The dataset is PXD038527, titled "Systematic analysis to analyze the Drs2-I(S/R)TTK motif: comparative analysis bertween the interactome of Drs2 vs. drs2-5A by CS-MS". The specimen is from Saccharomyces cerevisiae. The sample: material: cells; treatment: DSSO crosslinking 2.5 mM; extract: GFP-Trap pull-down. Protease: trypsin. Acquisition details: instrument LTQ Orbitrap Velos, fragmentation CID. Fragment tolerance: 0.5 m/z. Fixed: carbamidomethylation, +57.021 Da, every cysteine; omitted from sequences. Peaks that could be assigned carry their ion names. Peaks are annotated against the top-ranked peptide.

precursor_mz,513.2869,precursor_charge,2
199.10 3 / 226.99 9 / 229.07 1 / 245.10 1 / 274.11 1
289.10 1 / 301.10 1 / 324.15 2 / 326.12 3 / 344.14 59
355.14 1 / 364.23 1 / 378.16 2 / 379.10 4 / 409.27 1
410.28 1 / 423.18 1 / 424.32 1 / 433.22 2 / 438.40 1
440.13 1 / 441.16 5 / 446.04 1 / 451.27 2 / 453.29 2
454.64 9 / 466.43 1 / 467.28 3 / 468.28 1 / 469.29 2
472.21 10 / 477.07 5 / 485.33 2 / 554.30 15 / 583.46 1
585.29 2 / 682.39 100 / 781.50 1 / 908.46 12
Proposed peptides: none found
Neutral mass: 1024.559 Da